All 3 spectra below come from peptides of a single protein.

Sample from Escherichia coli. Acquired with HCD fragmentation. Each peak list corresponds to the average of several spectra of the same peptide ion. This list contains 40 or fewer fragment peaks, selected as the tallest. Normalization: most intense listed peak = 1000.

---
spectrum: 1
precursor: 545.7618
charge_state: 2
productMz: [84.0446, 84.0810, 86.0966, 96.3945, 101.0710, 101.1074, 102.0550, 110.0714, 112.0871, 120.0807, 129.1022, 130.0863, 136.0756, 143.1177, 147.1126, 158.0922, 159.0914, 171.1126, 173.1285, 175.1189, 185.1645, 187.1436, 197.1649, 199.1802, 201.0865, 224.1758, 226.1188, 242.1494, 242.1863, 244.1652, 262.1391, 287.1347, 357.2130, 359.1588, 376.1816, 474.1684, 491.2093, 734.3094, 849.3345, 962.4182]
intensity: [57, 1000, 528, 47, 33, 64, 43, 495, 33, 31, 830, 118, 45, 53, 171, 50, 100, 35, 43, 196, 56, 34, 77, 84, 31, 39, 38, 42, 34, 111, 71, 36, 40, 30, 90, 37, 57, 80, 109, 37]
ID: KLN(+0.98)GWDNDK, probability 99%
Fragment annotation: 84.0810 -> immonium K-NH3 | 129.1022 -> y1-H2O+ | 86.0966 -> immonium L/I | 147.1126 -> y1+ | 130.0863 -> y1-NH3+ | 849.3345 -> y7+ | 159.0914 -> immonium W | 376.1816 -> y3+ | 734.3094 -> y6+ | 262.1391 -> y2+ | 101.1074 -> a1+ | 491.2093 -> y4+ | 357.2130 -> b3+ | 224.1758 -> b2-H2O+ | 962.4182 -> y8+ | 474.1684 -> int. N(+0.98)GWD | 242.1863 -> b2+ | 359.1588 -> y3-NH3+

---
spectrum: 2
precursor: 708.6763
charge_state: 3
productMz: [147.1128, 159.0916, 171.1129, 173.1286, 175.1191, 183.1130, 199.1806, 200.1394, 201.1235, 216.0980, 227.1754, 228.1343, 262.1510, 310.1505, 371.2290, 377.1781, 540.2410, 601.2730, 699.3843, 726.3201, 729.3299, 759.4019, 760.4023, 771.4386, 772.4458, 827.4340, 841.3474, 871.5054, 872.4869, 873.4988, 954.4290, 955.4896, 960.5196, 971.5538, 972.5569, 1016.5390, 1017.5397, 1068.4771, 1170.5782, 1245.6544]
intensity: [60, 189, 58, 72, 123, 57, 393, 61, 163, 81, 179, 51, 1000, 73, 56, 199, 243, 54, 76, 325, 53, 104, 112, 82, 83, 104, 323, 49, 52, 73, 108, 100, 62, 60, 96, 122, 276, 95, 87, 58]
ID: LLATHYQQTNLDWYN(+0.98)SR, probability 99%
Fragment annotation: 262.1510 -> y2+ | 199.1806 -> a2+ | 726.3201 -> y5+ | 841.3474 -> y6+ | 540.2410 -> y4+ | 377.1781 -> y3+ | 159.0916 -> immonium W | 227.1754 -> b2+ | 175.1191 -> y1+ | 954.4290 -> y7+ | 827.4340 -> b7+ | 1068.4771 -> y8+ | 216.0980 -> int. TN | 699.3843 -> b6+ | 310.1505 -> int. ATH | 200.1394 -> int. NL-CO | 228.1343 -> int. NL

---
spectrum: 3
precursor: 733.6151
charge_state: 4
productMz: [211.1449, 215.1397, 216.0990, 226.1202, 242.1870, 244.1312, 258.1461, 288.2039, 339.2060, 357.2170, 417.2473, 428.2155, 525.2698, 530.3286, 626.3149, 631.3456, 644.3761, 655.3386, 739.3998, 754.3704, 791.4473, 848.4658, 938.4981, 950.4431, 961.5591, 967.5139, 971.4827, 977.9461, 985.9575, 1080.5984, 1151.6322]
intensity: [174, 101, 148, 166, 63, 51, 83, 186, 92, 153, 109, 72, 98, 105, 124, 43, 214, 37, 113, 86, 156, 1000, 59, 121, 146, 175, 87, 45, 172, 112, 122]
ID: KLN(+0.98)GWDNDKQHAVYDNAIGFNIELR, probability 85%; KLNGWDN(+0.98)DKQHAVYDNAIGFNIELR, probability 10%
The fragments leave the site open.
Fragment annotation (top candidate): 848.4658 -> y7+ | 644.3761 -> y5+ | 288.2039 -> y2+ | 985.9575 -> b17++ | 791.4473 -> y6+ | 357.2170 -> b3+ | 961.5591 -> y8+ | 950.4431 -> b16++ | 417.2473 -> y3+ | 530.3286 -> y4+ | 339.2060 -> b3-H2O+ | 754.3704 -> b13++ | 242.1870 -> b2+ | 244.1312 -> int. DK

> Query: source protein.
LPS-assembly protein LptD (lptD, P31554).

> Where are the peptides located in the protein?
LLATHYQQTNLDWYNSR (453-469), KLNGWDNDK (735-743), KLNGWDNDKQHAVYDNAIGFNIELR (735-759).

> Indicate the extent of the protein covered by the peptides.
42 of its 784 residues (5%).